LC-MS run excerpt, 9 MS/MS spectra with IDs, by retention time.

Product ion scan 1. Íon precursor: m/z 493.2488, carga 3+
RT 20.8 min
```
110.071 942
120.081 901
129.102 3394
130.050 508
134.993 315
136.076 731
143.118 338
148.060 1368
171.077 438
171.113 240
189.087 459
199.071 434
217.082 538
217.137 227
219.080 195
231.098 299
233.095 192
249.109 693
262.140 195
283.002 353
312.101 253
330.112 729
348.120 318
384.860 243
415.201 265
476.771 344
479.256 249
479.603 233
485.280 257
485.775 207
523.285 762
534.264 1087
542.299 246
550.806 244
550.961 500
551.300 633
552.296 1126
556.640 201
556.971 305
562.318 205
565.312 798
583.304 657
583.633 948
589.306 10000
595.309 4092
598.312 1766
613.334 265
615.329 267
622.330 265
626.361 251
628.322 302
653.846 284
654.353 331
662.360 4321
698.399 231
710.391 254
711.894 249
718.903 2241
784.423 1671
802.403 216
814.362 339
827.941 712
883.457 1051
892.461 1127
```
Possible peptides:
  VAKEARNVTMETE 90%
Error: +0.2 ppm
Bond coverage: 5 of 12
Assigned peaks: y1-H2O at 130.05; a2 at 143.12; y1 at 148.06; b2 at 171.11; y2-H2O at 231.10; y2 at 249.11; b9-NH3++ at 476.77; b9++ at 485.28; b10++ at 550.81; b11++ at 615.33

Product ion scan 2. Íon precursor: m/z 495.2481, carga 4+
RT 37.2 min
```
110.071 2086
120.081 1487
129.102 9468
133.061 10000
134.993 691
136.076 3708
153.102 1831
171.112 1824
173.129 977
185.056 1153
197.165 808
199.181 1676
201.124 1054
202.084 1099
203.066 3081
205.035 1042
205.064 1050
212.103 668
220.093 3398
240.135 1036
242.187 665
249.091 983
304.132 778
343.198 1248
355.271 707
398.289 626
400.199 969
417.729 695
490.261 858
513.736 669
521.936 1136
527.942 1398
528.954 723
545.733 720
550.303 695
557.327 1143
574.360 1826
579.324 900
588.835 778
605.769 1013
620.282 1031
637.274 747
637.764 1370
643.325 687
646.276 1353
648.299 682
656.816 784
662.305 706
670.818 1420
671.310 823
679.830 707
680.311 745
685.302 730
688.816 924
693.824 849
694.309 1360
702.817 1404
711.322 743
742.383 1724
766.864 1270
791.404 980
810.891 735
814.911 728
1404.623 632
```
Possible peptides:
  M(+15.99)GVNHEKYDNSLKIISN 99%
Error: +0.4 ppm
Bond coverage: 8 of 16
Assigned peaks: imm(H) at 110.07; y1 at 133.06; imm(Y) at 136.08; internal-SL-CO at 173.13; internal-SL at 201.12; y2-H2O at 202.08; y2-NH3 at 203.07; b2 at 205.06; y2 at 220.09; b3-CH4SO at 240.14; internal-LK at 242.19; b3 at 304.13; internal-LKI at 355.27; b9++ at 545.73; y5-NH3 at 557.33; y5 at 574.36; b6-CH4SO at 620.28; b11-H2O++ at 637.27; b11-NH3++ at 637.76; b11++ at 646.28; b12-NH3++ at 694.31; b12++ at 702.82; b13++ at 766.86; b12 at 1404.62

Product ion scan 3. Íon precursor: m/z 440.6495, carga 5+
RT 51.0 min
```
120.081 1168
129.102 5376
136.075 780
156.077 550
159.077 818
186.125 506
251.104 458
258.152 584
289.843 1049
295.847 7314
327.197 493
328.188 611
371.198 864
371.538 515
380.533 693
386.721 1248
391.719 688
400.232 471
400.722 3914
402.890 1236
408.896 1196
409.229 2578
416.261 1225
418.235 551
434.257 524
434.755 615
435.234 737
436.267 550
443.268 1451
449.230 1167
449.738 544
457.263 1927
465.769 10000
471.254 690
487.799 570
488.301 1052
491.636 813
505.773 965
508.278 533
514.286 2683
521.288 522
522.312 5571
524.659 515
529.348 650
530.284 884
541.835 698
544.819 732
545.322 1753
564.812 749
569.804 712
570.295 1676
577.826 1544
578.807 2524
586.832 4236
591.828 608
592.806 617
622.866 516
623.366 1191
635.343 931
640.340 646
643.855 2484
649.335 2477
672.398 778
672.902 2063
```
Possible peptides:
  RRTKEEINELNRMIQRL 90%
Error: +2.0 ppm
Bond coverage: 7 of 16
Assigned peaks: b5-H2O++ at 327.20; b6-H2O++ at 391.72; y6-NH3++ at 400.23; b6++ at 400.72; y3 at 416.26; b7++ at 457.26; y7++ at 465.77; b8-NH3++ at 505.77; b8++ at 514.29; y8++ at 522.31; y4 at 529.35; b9-H2O++ at 569.80; b9-NH3++ at 570.30; y9-H2O++ at 577.83; b9++ at 578.81; y9++ at 586.83; y10++ at 643.86

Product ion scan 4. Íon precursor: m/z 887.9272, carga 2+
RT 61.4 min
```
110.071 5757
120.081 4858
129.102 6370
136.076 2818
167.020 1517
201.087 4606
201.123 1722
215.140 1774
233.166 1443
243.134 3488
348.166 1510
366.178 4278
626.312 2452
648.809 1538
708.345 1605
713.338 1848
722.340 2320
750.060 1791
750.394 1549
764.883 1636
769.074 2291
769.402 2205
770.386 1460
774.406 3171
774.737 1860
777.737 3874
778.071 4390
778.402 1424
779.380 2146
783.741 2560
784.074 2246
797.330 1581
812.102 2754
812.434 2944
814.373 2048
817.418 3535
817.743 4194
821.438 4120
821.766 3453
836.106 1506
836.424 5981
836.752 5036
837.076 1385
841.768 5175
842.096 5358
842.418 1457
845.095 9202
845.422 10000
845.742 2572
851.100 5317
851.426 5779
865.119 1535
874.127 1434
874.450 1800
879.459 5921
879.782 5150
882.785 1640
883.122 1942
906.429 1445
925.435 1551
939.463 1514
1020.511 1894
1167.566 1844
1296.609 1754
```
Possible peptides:
  EVHTDTNKIEEFLEA 90%
Error: -1.3 ppm
Bond coverage: 5 of 14
Assigned peaks: imm(H) at 110.07; imm(F) at 120.08; y2-H2O at 201.09; a2 at 201.12; b3-H2O at 348.17; b3 at 366.18; b11++ at 648.81; b12-H2O++ at 713.34; b12++ at 722.34; b8 at 925.44; b9-H2O at 1020.51; b10 at 1167.57; b11 at 1296.61

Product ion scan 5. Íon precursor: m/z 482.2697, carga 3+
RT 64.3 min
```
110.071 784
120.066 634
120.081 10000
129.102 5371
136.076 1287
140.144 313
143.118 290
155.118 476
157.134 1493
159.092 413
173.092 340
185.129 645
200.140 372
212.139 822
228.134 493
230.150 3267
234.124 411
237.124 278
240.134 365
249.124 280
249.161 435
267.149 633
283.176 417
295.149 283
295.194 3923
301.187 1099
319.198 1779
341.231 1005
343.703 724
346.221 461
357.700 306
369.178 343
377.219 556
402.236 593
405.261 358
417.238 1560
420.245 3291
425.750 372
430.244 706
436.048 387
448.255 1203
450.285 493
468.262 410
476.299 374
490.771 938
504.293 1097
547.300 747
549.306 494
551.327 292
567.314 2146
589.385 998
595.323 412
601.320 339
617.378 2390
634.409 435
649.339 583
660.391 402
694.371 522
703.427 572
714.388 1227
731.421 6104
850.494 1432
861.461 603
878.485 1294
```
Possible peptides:
  ALRYLNFFTKAT 99%
Error: -0.1 ppm
Bond coverage: 9 of 11
Assigned peaks: y1 at 120.07; imm(F) at 120.08; imm(Y) at 136.08; a2 at 157.13; y2-H2O at 173.09; b2 at 185.13; internal-KA at 200.14; internal-TK-H2O at 212.14; internal-LN at 228.13; internal-TK at 230.15; internal-FT at 249.12; y3-H2O at 301.19; y3 at 319.20; b3 at 341.23; internal-FTK at 377.22; y4-H2O at 402.24; y4 at 420.25; internal-FTKA at 448.26; a4 at 476.30; b4 at 504.29; internal-RYLN at 547.30; y5-H2O at 549.31; y5 at 567.31; a5 at 589.39; b5 at 617.38; a6 at 703.43; y6 at 714.39; b6 at 731.42; a7 at 850.49; b7-NH3 at 861.46; b7 at 878.49

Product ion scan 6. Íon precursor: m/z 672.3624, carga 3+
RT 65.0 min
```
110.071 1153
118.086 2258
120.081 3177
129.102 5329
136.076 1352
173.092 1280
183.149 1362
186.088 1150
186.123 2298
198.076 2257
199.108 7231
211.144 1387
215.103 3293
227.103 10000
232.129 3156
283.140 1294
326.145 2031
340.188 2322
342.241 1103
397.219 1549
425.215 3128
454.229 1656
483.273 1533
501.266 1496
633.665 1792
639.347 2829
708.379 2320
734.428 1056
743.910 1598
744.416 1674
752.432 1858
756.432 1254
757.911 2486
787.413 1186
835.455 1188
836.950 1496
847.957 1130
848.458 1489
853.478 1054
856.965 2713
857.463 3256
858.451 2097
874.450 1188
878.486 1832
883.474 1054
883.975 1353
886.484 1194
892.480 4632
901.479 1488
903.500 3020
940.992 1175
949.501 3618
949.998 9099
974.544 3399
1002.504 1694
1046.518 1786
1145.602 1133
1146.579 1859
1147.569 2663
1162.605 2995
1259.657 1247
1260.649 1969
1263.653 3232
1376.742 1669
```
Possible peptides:
  PELNGKLTGMAFRVPTANV 99%
Error: -0.8 ppm
Bond coverage: 14 of 18
Assigned peaks: y1 at 118.09; imm(F) at 120.08; internal-TA at 173.09; internal-AN at 186.09; internal-GK at 186.12; a2 at 199.11; y2-NH3 at 215.10; b2 at 227.10; y2 at 232.13; b3 at 340.19; b4 at 454.23; y5 at 501.27; b6 at 639.35; b13++ at 708.38; b7-H2O at 734.43; y14-H2O++ at 743.91; y14-H2O++ 13C at 744.42; b7 at 752.43; y7 at 756.43; b14++ at 757.91; b16-H2O++ at 847.96; b16-NH3++ at 848.46; b8 at 853.48; b16++ at 856.97; b16++ 13C at 857.46; b17-H2O++ at 883.47; b17-NH3++ at 883.98; y8-NH3 at 886.48; b17++ at 892.48; y8 at 903.50; b18-NH3++ at 940.99; b18++ at 949.50; y9 at 974.54; y11 at 1162.61; b12 at 1259.66; y12 at 1263.65; y13 at 1376.74

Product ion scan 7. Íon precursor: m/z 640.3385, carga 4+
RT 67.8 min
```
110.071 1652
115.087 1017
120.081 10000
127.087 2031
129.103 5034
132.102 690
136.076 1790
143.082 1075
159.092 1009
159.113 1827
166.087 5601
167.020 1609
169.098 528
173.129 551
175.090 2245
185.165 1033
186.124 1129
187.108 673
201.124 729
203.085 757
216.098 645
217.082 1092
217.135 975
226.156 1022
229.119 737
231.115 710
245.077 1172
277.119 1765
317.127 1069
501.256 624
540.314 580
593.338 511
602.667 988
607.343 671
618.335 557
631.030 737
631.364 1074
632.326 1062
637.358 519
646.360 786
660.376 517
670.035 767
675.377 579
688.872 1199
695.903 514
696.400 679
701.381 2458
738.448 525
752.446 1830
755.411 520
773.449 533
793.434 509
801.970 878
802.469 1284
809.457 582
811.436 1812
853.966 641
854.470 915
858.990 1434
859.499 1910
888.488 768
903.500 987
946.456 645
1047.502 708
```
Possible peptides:
  AAEPKAKDPFAHLPKSTFVLDEF 90%
Error: +1.3 ppm
Bond coverage: 8 of 22
Assigned peaks: imm(H) at 110.07; a2 at 115.09; imm(F) at 120.08; b2 at 143.08; y1 at 166.09; y2-H2O at 277.12; internal-PKAKD at 540.31; b12++ at 632.33; b18+++ at 646.36; internal-PKSTFV at 660.38; b13++ at 688.87; b7 at 696.40; b21+++ at 755.41; b8-H2O at 793.43; b8 at 811.44

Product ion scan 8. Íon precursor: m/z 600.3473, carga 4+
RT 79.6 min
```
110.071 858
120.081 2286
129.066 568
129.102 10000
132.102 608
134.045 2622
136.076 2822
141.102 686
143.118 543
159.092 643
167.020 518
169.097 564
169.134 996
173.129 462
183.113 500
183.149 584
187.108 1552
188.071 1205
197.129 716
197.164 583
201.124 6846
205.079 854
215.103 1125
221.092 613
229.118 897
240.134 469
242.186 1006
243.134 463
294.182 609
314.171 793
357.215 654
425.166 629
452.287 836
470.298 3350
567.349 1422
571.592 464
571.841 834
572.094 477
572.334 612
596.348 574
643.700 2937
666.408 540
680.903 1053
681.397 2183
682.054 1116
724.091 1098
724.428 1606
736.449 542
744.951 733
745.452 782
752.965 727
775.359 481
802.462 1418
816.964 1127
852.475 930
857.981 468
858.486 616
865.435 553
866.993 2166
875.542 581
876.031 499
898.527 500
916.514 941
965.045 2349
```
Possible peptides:
  DLKLPVEDKIRIIAQKIYGAD 99%
Error: -1.3 ppm
Bond coverage: 13 of 20
Assigned peaks: internal-GA at 129.07; y1 at 134.05; imm(Y) at 136.08; internal-PV-CO at 169.13; internal-PV at 197.13; a2 at 201.12; y2 at 205.08; internal-YG at 221.09; b2 at 229.12; internal-LK at 242.19; b3 at 357.22; y4 at 425.17; b4-H2O at 452.29; b4 at 470.30; b5 at 567.35; y20++++ at 571.59; y20++++ 13C at 571.84; y20++++ 13C2 at 572.09; y17+++ at 643.70; b6 at 666.41; y12++ at 680.90; y18+++ at 681.40; y19+++ at 724.09; y19+++ 13C at 724.43; y13++ at 744.95; y13++ 13C at 745.45; y14++ at 802.46; y15-H2O++ at 857.98; y15-H2O++ 13C at 858.49; y8 at 865.44; y15++ at 866.99; y16++ at 916.51; y17++ at 965.05

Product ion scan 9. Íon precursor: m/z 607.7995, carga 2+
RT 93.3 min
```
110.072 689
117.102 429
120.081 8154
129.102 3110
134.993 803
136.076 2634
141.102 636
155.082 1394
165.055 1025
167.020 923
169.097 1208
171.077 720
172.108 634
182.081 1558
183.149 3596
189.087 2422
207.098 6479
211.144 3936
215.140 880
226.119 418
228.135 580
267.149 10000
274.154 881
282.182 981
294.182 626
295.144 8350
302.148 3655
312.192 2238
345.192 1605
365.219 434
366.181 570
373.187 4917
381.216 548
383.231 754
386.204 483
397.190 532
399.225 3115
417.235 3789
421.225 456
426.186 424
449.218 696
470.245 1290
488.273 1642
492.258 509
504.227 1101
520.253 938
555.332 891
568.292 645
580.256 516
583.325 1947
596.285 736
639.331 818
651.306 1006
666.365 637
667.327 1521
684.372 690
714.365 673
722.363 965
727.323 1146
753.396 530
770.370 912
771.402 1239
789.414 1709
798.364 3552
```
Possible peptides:
  FFMPGFAPLTS 99%
Error: +0.2 ppm
Bond coverage: 6 of 10
Assigned peaks: imm(F) at 120.08; internal-AP-CO at 141.10; internal-PG at 155.08; internal-AP at 169.10; internal-PL-CO at 183.15; y2-H2O at 189.09; y2 at 207.10; internal-PL at 211.14; internal-LT at 215.14; a2 at 267.15; internal-APL at 282.18; internal-PLT-H2O at 294.18; b2 at 295.14; internal-PGF at 302.15; internal-PLT at 312.19; internal-PGFA at 373.19; internal-APLT at 383.23; y4-H2O at 399.23; y4 at 417.24; b3 at 426.19; y5 at 488.27; b5 at 580.26; internal-PGFAPL at 583.33; b6 at 727.32; a7 at 770.37; y8-H2O at 771.40; y8 at 789.41; b7 at 798.36

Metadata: The study covers Escherichia coli and Homo sapiens. Experimental condition: strain: A549; material: cells. Measurement was carried out with no protease digestion. Instrument: Orbitrap Exploris 480; fragmentation: HCD.